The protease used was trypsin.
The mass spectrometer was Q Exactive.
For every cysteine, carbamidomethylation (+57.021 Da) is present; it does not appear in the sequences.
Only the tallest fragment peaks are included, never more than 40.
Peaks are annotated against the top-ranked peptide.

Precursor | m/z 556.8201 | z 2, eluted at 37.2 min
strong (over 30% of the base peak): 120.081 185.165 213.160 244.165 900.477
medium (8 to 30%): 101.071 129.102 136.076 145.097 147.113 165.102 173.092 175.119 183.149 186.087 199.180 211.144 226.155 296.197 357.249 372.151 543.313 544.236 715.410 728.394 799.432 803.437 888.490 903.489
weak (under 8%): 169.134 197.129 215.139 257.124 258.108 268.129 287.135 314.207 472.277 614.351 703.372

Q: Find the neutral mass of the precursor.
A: The neutral mass is 1111.626 Da, from (m/z − 1.00728) × 2.

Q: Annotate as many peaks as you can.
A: 147.113 is y1, 244.165 is y2, 357.249 is y3, 472.277 is y4, 543.313 is y5, 614.351 is y6, 728.394 is y7, 799.432 is y8, 900.477 is y9, 213.160 is b2, 314.207 is b3, 129.102 is y1-H2O, 226.155 is y2-H2O, 296.197 is b3-H2O, 185.165 is a2, 145.097 is int(TA-CO), 173.092 is int(TA), 183.149 is int(LP-CO), 186.087 is int(AN), 197.129 is int(LT-H2O), 211.144 is int(LP), 215.139 is int(LT), 257.124 is int(ANA), 258.108 is int(AAD), 287.135 is int(TAN), 372.151 is int(NAAD)

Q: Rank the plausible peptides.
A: VLTANAADLPK [99%]

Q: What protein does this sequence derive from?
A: Large ribosomal subunit protein bL21 (rplU, Q9Z3H5), residues 108 to 118; it is shared, with other genes numbering 1.

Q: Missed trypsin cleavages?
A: None present.

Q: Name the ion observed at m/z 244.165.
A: m/z 244.165 = y2; the last 2 residues (PK), charge 1+.